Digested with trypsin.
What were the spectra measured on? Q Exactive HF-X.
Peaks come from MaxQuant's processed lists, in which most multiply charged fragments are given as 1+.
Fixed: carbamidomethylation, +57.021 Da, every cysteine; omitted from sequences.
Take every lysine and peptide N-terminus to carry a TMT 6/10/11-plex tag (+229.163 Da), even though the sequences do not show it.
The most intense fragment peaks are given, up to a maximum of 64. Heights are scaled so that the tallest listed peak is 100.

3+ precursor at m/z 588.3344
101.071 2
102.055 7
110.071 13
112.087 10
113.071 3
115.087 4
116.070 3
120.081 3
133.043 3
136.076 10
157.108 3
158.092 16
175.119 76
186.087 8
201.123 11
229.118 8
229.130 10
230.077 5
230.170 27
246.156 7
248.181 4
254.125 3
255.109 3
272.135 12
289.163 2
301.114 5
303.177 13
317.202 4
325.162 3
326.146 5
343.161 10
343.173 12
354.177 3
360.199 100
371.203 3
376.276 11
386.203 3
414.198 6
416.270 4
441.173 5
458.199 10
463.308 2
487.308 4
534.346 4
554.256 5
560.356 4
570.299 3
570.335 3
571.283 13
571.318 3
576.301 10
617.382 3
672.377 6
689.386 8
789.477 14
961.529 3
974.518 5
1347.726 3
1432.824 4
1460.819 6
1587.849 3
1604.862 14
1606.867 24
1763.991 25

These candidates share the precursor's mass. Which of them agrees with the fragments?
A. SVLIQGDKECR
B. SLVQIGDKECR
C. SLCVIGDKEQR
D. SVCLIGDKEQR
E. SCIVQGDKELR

D
b and y ion matches: 4 for A, 2 for B, 8 for C, 11 for D and 3 for E.

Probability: 99%
Annotation: y_1+ 175.119, cleaved tag 230.170, y_1-NH3+ 158.092, y_4+ 789.477, y_2+ 303.177, b_3+ 576.301, R-NH3 immonium 112.087, b_4+ 689.386, E immonium 102.055, b_9+ 1460.819, b_7+ 974.518, a_9+ 1432.824, b_2+ 416.270, b_1+ 317.202, y_6+ 961.529, y_1-H2O+ 157.108, C(cam) immonium 133.043, y_9+ 1347.726, Q immonium 101.071